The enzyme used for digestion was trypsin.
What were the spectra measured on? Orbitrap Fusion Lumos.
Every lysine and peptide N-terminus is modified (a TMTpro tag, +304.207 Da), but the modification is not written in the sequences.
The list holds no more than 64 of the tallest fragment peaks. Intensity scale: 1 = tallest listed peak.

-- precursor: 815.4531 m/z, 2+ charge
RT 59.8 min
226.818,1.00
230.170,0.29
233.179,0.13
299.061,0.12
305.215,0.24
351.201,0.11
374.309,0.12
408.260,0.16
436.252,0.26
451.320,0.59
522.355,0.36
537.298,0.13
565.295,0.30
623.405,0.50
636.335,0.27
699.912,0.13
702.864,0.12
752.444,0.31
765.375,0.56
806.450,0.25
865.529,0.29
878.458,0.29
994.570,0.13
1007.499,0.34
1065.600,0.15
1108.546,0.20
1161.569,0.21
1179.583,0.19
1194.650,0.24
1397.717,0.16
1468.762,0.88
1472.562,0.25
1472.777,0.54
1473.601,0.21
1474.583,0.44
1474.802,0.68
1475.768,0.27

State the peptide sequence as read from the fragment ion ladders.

The precursor has m/z 815.4531 and charge 2+, which gives a neutral mass of 1628.892 Da.

y ions read from the C-terminal end; the starting point is water plus a proton (19.018):
y1 451.320: +432.302 = K(+304.21)
y2 522.355: +71.035 = A
y3 623.405: +101.050 = T
y4 752.444: +129.039 = E
y5 865.529: +113.085 = L/I
y6 994.570: +129.041 = E
y7 1065.600: +71.030 = A
y8 1194.650: +129.050 = E
From the last y ion to the intact peptide (MH+): 435.25 = M with the terminal +304.21

b series, read from the N-terminus, starting from a proton (1.007):
b1 436.252: +435.245 = M with the terminal +304.21
b2 565.295: +129.043 = E
b3 636.335: +71.040 = A
b4 765.375: +129.040 = E
b5 878.458: +113.083 = L/I
b6 1007.499: +129.041 = E
b7 1108.546: +101.047 = T
b8 1179.583: +71.037 = A
MH+ less water exceeds the last b ion by 432.31, corresponding to K(+304.21)

The matched sequence, MEAELETAK, has a theoretical mass of 1628.894 Da. Caveat: nothing in these steps tells L from I.

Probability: 0.99
Identified fragments: y1 at 451.32; y2 at 522.36; y3 at 623.41; y4 at 752.44; y5 at 865.53; y6 at 994.57; y7 at 1065.60; y8 at 1194.65; b1 at 436.25; b2 at 565.30; b3 at 636.34; b4 at 765.38; b5 at 878.46; b6 at 1007.50; b7 at 1108.55; b8 at 1179.58; b8-H2O at 1161.57; a1 at 408.26; a2 at 537.30; precursor-H2O²⁺ at 806.45; cleaved tag at 305.22